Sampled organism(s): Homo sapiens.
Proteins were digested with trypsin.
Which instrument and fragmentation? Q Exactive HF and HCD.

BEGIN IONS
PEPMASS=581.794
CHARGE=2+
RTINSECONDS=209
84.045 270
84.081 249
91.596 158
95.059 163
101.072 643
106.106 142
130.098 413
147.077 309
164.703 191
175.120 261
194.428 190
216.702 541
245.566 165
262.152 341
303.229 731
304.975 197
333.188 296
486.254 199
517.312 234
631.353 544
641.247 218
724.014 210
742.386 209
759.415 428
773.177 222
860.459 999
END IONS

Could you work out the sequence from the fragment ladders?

With m/z 581.794 and charge 2+, the precursor has a neutral mass of 1161.573 Da.

y-ion ladder, read starting at the C-terminus, from H2O plus a proton (19.018):
y1 175.120: +156.102 = R
y2 262.152: +87.032 = S
y3 333.188: +71.036 = A
y(n) 517.312: +184.124 = possibly A + L/I (order not shown)
y(n) 631.353: +114.041 = N
y(n) 759.415: +128.062 = Q
y(n) 860.459: +101.044 = T
Subtract the last y ion from the whole peptide (MH+): 302.12 = a gap, left open

Putting the steps together: <302.12>TQN<184.124>ASR. This is not a full sequence.

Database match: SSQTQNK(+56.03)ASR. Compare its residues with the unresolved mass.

Gap 302.12 -> SSQ (302.123)
Gap 184.124 -> K(+56.03) (184.121)
The whole peptide comes to 1161.574 Da, against 1161.573 measured.

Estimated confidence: fairly confident, 90%
Peak annotations:
mz,ion
175.120,y1
262.152,y2
333.188,y3
517.312,y4
631.353,y5
759.415,y6
860.459,y7
742.386,y6-NH3
486.254,y8-NH3(2+)
147.077,a2
84.045,imm(Q-NH3)
101.072,imm(Q)